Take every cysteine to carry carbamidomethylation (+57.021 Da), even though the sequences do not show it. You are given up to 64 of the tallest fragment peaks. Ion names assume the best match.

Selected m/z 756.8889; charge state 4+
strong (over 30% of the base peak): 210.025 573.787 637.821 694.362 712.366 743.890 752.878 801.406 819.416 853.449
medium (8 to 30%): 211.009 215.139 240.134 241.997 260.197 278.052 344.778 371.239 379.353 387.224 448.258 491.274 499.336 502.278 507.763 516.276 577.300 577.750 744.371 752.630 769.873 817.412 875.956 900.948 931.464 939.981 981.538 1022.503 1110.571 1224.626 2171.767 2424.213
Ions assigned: 260.197 is y2 +LK | 448.258 is y4 +GM | 577.300 is y5 +E | 853.449 is y7 +YI | 981.538 is y8 +K | 491.274 is y8 2+ | 1110.571 is y9 +E | 1224.626 is y10 +N | 712.366 is y12 2+ +AQ | 769.873 is y13 2+ +D | 819.416 is y14 2+ +V | 875.956 is y15 2+ +I | 939.981 is y16 2+ +Q | 215.139 is b2 +TI | 371.239 is b3 +R | 499.336 is b4 +K | 516.276 is b8 2+ | 573.787 is b9 2+ +D | 637.821 is b10 2+ +Q | 694.362 is b11 2+ +I | 743.890 is b12 2+ +V | 801.406 is b13 2+ +D | 900.948 is b15 2+ +AQ | 1022.503 is b17 2+ +NE | 931.464 is y16-NH3 2+ | 507.763 is b8-NH3 2+ | 752.630 is precursor-NH3 4+ | 752.878 is precursor-NH3 4+ isotope
Peptide call: TIRKPCQFDQIVDAQNEKYIEGMLK
Conf.: 99%
PTMs: only the fixed ones | Chemical formula: C132H214N36O41S2 | Calculated monoisotopic mass: 3023.5209 Da | Precursor error: +1.9 ppm | Matched intensity: 73% | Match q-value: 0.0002 | Neutral mass: 3023.526 Da | Stretches of unproven order: T1-I2, P5-F8, A14-Q15, Y19-I20, G22-M23, L24-K25

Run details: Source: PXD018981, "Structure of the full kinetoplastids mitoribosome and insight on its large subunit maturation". The study covers Leishmania tarentolae and Trypanosoma cruzi cruzi. The sample was digested using trypsin. Recorded on Q Exactive.